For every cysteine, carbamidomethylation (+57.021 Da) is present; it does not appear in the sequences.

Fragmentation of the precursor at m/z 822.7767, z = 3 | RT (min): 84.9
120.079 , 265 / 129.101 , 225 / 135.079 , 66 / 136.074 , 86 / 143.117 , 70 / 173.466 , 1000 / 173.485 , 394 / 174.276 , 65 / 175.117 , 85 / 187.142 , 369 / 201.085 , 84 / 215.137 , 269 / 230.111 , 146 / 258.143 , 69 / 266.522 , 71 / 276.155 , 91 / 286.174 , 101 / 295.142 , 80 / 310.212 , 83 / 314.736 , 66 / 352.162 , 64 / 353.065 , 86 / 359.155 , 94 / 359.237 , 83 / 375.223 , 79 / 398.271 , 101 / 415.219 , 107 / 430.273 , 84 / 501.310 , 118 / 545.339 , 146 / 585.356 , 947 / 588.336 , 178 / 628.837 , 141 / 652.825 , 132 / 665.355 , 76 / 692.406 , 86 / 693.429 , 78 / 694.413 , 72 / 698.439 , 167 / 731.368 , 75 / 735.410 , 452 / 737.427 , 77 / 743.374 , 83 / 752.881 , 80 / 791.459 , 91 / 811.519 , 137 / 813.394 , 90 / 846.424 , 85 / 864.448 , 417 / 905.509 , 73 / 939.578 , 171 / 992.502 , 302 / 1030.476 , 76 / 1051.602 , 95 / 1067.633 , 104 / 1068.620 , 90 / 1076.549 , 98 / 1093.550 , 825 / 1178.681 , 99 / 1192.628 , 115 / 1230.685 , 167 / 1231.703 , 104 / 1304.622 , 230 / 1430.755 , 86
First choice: KVAVFFVNGPNTVTQEFSAAALR
Reliability: 99%
Mods: none
Chemical formula: C113H176N30O32
Calculated mass: 2465.3067 Da
Precursor mass error: +0.6 ppm
Explained intensity: 36%
Backbone bonds with an ion: 15 of 22
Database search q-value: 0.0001
Protein: Collagen alpha-3(VI) chain-like protein (ROHU_018803, A0A498NB91)
Taxon: Labeo rohita
Precursor neutral mass: 2465.308 Da
Order taken from the database: K1-V4, V7-N8, P10-T12, A21-L22
Fragment matches: imm(F) (120.079) | y1 (175.117) | int. SAA (230.111) | int. TQE (359.155) | y3 (359.237) | b4 (398.271) | y4 (430.273) | y5 (501.310) | b5 (545.339) | y6 (588.336) | b12-H2O++ (628.837) | b6 (692.406) | y7 (735.410) | y14++ (752.881) | y8-H2O (846.424) | y8 (864.448) | b8 (905.509) | y9 (992.502) | y10 (1093.550) | y11 (1192.628)
Probable co-eluting peptide: TLAEYQQLIPLVEK/2 at m/z 822.97, with b2 (215.137) | y2 (276.155) | b3 (286.174) | y3 (375.223) | y5 (585.356) | y6 (698.439) | y7 (811.519) | y8 (939.578) | y9 (1067.633)

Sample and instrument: The biological source of the sample is Labeo rohita. Conditions of this sample: material: intestine tissue; treatment: vehicle (PBS injection); time: 48 hours post infection. Proteolysis was carried out with trypsin. Spectra were acquired by HCD fragmentation; the instrument was Orbitrap Fusion.